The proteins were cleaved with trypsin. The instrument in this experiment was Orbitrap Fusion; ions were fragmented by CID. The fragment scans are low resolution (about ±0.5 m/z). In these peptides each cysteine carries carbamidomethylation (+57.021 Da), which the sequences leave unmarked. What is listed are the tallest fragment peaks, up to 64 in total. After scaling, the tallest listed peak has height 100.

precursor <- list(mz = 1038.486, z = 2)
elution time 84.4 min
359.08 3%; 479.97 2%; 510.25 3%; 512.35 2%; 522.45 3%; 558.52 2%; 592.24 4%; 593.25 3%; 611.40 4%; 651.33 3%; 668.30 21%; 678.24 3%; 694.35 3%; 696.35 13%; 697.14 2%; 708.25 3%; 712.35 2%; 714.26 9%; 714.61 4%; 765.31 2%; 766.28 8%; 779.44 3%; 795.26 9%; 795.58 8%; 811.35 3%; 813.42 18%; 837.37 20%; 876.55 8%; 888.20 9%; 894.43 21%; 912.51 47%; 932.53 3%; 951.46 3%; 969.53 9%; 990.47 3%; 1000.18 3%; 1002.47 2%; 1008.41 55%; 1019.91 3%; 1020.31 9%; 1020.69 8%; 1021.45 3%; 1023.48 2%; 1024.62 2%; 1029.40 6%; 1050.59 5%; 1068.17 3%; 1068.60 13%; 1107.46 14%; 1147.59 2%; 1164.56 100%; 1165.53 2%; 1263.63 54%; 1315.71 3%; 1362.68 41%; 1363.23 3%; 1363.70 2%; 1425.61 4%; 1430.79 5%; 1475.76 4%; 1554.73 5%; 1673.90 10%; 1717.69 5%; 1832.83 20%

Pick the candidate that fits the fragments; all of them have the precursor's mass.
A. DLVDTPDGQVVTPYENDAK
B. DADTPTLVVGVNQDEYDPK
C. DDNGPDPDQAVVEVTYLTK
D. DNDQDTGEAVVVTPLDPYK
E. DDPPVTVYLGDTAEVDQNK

B fits best. b and y ion matches: 2 for A, 23 for B, 0 for C, 4 for D and 3 for E.

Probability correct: 99%
Assigned peaks:
mz,ion
1164.56,y10
1008.41,y8
1263.63,y11
912.51,b9
1362.68,y12
894.43,y7
1832.83,b17
837.37,y15 2+
813.42,b8
1107.46,y9
1068.60,b11
696.35,b7-H2O
1673.90,y15
888.20,y16 2+
714.26,b7
969.53,b10
766.28,y6
876.55,y7-H2O
1717.69,b16
1050.59,b11-H2O
1554.73,b15
1425.61,b14
1475.76,y13
359.08,y3
951.46,b10-H2O
990.47,y8-H2O
651.33,y5
1147.59,y10-NH3